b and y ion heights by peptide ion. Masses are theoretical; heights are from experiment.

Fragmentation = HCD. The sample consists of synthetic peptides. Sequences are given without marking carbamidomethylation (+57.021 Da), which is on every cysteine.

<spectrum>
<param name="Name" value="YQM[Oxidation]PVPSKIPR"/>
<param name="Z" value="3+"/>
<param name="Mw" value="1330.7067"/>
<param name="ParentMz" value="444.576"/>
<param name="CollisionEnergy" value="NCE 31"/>
<peaks>
  <ion m_z="175.119" rel_int="5" label="y1"/>
  <ion m_z="257.179" rel_int="1" label="y4^2"/>
  <ion m_z="272.172" rel_int="18" label="y2"/>
  <ion m_z="292.129" rel_int="20" label="b2"/>
  <ion m_z="300.695" rel_int="1" label="y5^2"/>
  <ion m_z="349.221" rel_int="37" label="y6^2"/>
  <ion m_z="385.256" rel_int="13" label="y3"/>
  <ion m_z="398.756" rel_int="3" label="y7^2"/>
  <ion m_z="439.165" rel_int="14" label="b3"/>
  <ion m_z="447.282" rel_int="5" label="y8^2"/>
  <ion m_z="513.351" rel_int="9" label="y4"/>
  <ion m_z="520.800" rel_int="9" label="y9^2"/>
  <ion m_z="536.217" rel_int="2" label="b4"/>
  <ion m_z="600.383" rel_int="19" label="y5"/>
  <ion m_z="635.286" rel_int="2" label="b5"/>
  <ion m_z="697.436" rel_int="100" label="y6"/>
  <ion m_z="796.504" rel_int="4" label="y7"/>
  <ion m_z="893.557" rel_int="17" label="y8"/>
</peaks>
</spectrum>

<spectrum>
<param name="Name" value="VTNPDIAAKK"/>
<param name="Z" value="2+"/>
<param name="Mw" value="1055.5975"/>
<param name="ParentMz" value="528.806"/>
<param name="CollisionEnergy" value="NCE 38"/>
<peaks>
  <ion m_z="147.113" rel_int="25" label="y1"/>
  <ion m_z="201.123" rel_int="22" label="b2"/>
  <ion m_z="275.208" rel_int="19" label="y2"/>
  <ion m_z="346.245" rel_int="15" label="y3"/>
  <ion m_z="371.727" rel_int="24" label="y7^2"/>
  <ion m_z="417.282" rel_int="27" label="y4"/>
  <ion m_z="530.366" rel_int="29" label="y5"/>
  <ion m_z="645.393" rel_int="15" label="y6"/>
  <ion m_z="742.446" rel_int="100" label="y7"/>
  <ion m_z="856.489" rel_int="30" label="y8"/>
  <ion m_z="957.536" rel_int="21" label="y9"/>
</peaks>
</spectrum>

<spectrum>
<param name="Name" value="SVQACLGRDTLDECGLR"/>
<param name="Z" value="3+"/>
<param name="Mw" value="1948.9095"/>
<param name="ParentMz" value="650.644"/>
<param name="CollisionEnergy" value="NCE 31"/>
<peaks>
  <ion m_z="175.119" rel_int="7" label="y1"/>
  <ion m_z="187.108" rel_int="24" label="b2"/>
  <ion m_z="288.203" rel_int="1" label="y2"/>
  <ion m_z="315.166" rel_int="10" label="b3"/>
  <ion m_z="345.224" rel_int="5" label="y3"/>
  <ion m_z="386.203" rel_int="3" label="b4"/>
  <ion m_z="505.255" rel_int="12" label="y4"/>
  <ion m_z="617.796" rel_int="2" label="y10^2"/>
  <ion m_z="634.298" rel_int="23" label="y5"/>
  <ion m_z="646.307" rel_int="24" label="y11^2"/>
  <ion m_z="702.849" rel_int="17" label="y12^2"/>
  <ion m_z="749.325" rel_int="19" label="y6"/>
  <ion m_z="782.864" rel_int="41" label="y13^2"/>
  <ion m_z="818.383" rel_int="80" label="y14^2"/>
  <ion m_z="862.409" rel_int="6" label="y7"/>
  <ion m_z="882.412" rel_int="100" label="y15^2"/>
  <ion m_z="963.456" rel_int="4" label="y8"/>
  <ion m_z="1078.483" rel_int="3" label="y9"/>
  <ion m_z="1088.515" rel_int="1" label="b10"/>
</peaks>
</spectrum>

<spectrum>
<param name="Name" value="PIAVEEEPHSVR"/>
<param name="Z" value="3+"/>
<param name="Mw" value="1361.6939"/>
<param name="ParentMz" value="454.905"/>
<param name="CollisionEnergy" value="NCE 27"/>
<peaks>
  <ion m_z="175.119" rel_int="29" label="y1"/>
  <ion m_z="211.144" rel_int="56" label="b2"/>
  <ion m_z="282.181" rel_int="32" label="b3"/>
  <ion m_z="298.169" rel_int="42" label="y5^2"/>
  <ion m_z="427.212" rel_int="15" label="y7^2"/>
  <ion m_z="491.733" rel_int="25" label="y8^2"/>
  <ion m_z="498.278" rel_int="14" label="y4"/>
  <ion m_z="510.292" rel_int="15" label="b5"/>
  <ion m_z="541.267" rel_int="54" label="y9^2"/>
  <ion m_z="576.786" rel_int="100" label="y10^2"/>
  <ion m_z="595.331" rel_int="71" label="y5"/>
  <ion m_z="633.328" rel_int="31" label="y11^2"/>
  <ion m_z="724.374" rel_int="30" label="y6"/>
  <ion m_z="853.416" rel_int="19" label="y7"/>
  <ion m_z="982.459" rel_int="28" label="y8"/>
</peaks>
</spectrum>

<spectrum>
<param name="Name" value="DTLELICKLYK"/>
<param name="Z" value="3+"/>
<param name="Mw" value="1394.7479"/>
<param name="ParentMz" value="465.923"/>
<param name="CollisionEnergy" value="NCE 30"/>
<peaks>
  <ion m_z="147.113" rel_int="72" label="y1"/>
  <ion m_z="217.082" rel_int="53" label="b2"/>
  <ion m_z="310.176" rel_int="25" label="y2"/>
  <ion m_z="412.739" rel_int="25" label="y6^2"/>
  <ion m_z="423.260" rel_int="12" label="y3"/>
  <ion m_z="469.281" rel_int="69" label="y7^2"/>
  <ion m_z="533.802" rel_int="74" label="y8^2"/>
  <ion m_z="590.344" rel_int="69" label="y9^2"/>
  <ion m_z="711.386" rel_int="100" label="y5"/>
  <ion m_z="824.470" rel_int="70" label="y6"/>
  <ion m_z="937.554" rel_int="73" label="y7"/>
  <ion m_z="1066.597" rel_int="11" label="y8"/>
</peaks>
</spectrum>

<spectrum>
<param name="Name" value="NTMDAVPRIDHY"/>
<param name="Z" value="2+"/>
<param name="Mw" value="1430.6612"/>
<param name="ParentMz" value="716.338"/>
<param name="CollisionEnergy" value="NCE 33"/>
<peaks>
  <ion m_z="216.098" rel_int="43" label="b2"/>
  <ion m_z="319.140" rel_int="12" label="y2"/>
  <ion m_z="400.706" rel_int="5" label="y6^2"/>
  <ion m_z="462.165" rel_int="11" label="b4"/>
  <ion m_z="485.759" rel_int="6" label="y8^2"/>
  <ion m_z="533.202" rel_int="13" label="b5"/>
  <ion m_z="608.793" rel_int="17" label="y10^2"/>
  <ion m_z="625.801" rel_int="5" label="b11^2"/>
  <ion m_z="659.316" rel_int="9" label="y11^2"/>
  <ion m_z="703.352" rel_int="6" label="y5"/>
  <ion m_z="800.405" rel_int="100" label="y6"/>
  <ion m_z="899.473" rel_int="28" label="y7"/>
  <ion m_z="970.510" rel_int="41" label="y8"/>
  <ion m_z="1085.537" rel_int="58" label="y9"/>
  <ion m_z="1113.536" rel_int="16" label="b10"/>
  <ion m_z="1216.578" rel_int="35" label="y10"/>
</peaks>
</spectrum>

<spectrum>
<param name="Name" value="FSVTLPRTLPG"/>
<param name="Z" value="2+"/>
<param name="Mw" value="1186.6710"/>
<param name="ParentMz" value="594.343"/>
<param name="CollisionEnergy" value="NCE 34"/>
<peaks>
  <ion m_z="173.092" rel_int="64" label="y2"/>
  <ion m_z="235.108" rel_int="30" label="b2"/>
  <ion m_z="286.176" rel_int="1" label="y3"/>
  <ion m_z="320.692" rel_int="1" label="y6^2"/>
  <ion m_z="334.176" rel_int="3" label="b3"/>
  <ion m_z="401.235" rel_int="1" label="b7^2"/>
  <ion m_z="435.224" rel_int="6" label="b4"/>
  <ion m_z="451.758" rel_int="1" label="b8^2"/>
  <ion m_z="508.300" rel_int="1" label="b9^2"/>
  <ion m_z="543.325" rel_int="3" label="y5"/>
  <ion m_z="548.308" rel_int="1" label="b5"/>
  <ion m_z="640.378" rel_int="100" label="y6"/>
  <ion m_z="753.462" rel_int="31" label="y7"/>
  <ion m_z="801.462" rel_int="1" label="b7"/>
  <ion m_z="854.509" rel_int="82" label="y8"/>
  <ion m_z="902.509" rel_int="7" label="b8"/>
  <ion m_z="953.578" rel_int="30" label="y9"/>
  <ion m_z="1015.594" rel_int="18" label="b9"/>
  <ion m_z="1040.610" rel_int="17" label="y10"/>
</peaks>
</spectrum>